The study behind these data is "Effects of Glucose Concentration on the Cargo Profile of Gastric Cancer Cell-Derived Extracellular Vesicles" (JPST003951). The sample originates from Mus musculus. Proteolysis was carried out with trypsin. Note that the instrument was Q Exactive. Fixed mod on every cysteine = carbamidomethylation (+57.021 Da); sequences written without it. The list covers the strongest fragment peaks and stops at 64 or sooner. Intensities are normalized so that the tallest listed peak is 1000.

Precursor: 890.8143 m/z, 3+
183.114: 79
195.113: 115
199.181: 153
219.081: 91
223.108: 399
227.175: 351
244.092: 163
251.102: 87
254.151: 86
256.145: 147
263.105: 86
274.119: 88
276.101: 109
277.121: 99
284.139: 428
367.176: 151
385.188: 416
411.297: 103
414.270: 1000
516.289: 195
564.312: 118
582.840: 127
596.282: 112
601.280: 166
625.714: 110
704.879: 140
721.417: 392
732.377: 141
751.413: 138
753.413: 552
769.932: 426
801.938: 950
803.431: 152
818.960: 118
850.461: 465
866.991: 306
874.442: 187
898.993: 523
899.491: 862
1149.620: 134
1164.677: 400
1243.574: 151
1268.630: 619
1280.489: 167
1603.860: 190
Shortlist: {"AAPWTSFLPPPPPM[+15.9949]PGSGLGPGKPGLK": "90%"}
Modified residues: oxidation on M14
Calculated mass: 2669.4040 Da
Error: +6.4 ppm
Cleavages seen: 7 of 26
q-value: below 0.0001
Observed mass: 2669.421 Da
Order taken from the database: A1-L8, P13-M14, P15-K23, P24-K27
Annotated peaks:
* 414.270 = y4
* 1164.677 = y13
* 582.840 = y13 2+
* 704.879 = y15 2+
* 753.413 = y16 2+
* 801.938 = y17 2+
* 850.461 = y18 2+
* 898.993 = y19 2+
* 874.442 = b8
* 769.932 = y17-CH4SO 2+
* 866.991 = y19-CH4SO 2+
* 596.282 = b6-H2O
* 367.176 = int. PWT-H2O
* 385.188 = int. PWT
* 899.491 = y19 2+ isotope